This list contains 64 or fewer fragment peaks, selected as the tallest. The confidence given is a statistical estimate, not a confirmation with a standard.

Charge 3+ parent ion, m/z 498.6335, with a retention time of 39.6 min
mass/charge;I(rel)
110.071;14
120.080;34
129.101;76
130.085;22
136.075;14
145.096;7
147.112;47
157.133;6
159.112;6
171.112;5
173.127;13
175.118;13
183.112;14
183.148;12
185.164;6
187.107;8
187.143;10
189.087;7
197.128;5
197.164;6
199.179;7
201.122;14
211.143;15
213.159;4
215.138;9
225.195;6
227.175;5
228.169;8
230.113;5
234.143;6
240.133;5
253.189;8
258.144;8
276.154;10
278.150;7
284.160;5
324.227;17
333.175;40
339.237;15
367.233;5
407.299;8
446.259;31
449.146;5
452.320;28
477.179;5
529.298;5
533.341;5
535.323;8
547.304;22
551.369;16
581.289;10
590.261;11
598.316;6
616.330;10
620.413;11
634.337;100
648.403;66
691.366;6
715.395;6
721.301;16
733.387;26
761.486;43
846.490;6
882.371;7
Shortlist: {"(pyro)-EVVKPLLVSTLGEK": "75%"}
Neutral mass: 1492.879 Da
Peak assignments: [(147.11, "y1"), (276.15, "y2"), (333.18, "y3"), (446.26, "y4"), (547.30, "y5"), (634.34, "y6"), (846.49, "y8"), (535.32, "b5"), (648.40, "b6"), (761.49, "b7"), (129.10, "y1-18"), (130.09, "y1-17"), (258.14, "y2-18"), (529.30, "y5-18"), (616.33, "y6-18"), (715.40, "y7-18"), (183.11, "a2"), (620.41, "a6"), (159.11, "int. VS-28"), (171.11, "int. LG"), (183.15, "int. PL-28"), (185.16, "int. LV-28"), (187.11, "int. VS"), (187.14, "int. TL-28"), (189.09, "int. ST"), (197.13, "int. TL-18"), (199.18, "int. LL-28"), (211.14, "int. PL"), (213.16, "int. LV"), (215.14, "int. TL"), (227.18, "int. LL"), (228.17, "int. VK"), (324.23, "int. PLL"), (339.24, "int. KPL"), (452.32, "int. KPLL")]

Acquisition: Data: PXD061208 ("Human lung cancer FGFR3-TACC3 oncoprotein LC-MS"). The sample derives from Homo sapiens. Sample conditions: strain: A549; material: cell lysate immunoprecipitate; extract: anti-FLAG immunoprecipitation. Protein cleavage by trypsin. Measured on Orbitrap Exploris 480 (HCD).